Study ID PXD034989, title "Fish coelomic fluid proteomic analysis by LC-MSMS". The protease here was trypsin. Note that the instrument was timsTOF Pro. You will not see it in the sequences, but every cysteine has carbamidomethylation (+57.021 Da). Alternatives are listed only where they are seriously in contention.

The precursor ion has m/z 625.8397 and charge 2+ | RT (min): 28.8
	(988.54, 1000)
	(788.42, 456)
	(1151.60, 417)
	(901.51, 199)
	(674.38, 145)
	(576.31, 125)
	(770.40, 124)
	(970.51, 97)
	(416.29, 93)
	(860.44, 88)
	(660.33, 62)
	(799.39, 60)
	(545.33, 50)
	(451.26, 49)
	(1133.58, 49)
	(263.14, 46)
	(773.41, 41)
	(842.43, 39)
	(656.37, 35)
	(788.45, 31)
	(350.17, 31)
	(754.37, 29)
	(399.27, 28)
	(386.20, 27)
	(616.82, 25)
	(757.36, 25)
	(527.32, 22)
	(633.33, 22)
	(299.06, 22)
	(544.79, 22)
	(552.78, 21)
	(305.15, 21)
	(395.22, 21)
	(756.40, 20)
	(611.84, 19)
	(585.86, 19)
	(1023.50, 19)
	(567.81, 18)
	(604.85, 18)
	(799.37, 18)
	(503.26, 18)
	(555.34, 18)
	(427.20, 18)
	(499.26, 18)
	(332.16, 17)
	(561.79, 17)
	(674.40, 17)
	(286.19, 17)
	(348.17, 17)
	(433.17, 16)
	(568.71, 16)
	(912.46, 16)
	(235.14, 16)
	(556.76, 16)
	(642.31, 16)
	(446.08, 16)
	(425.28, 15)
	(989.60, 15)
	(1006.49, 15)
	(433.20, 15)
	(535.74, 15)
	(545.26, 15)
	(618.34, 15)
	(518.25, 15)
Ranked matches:
* VYSLNEELRK, 0.99
Molecular formula: C55H91N15O18 | Backbone bonds with an ion: 7 of 9 | Observed mass: 1249.665 Da
Peak assignments: b(2) = 263.14, y(2)-NH3 = 286.19, b(3)-H2O = 332.16, b(3) = 350.17, y(6)-NH3++ = 386.20, y(3)-NH3 = 399.27, y(3) = 416.29, y(7)++ = 451.26, y(4)-H2O = 527.32, y(4) = 545.33, y(9)++ = 576.31, y(5)-H2O = 656.37, y(5) = 674.38, y(6) = 788.42, y(7) = 901.51, y(8) = 988.54, y(9)-H2O = 1133.58, y(9) = 1151.60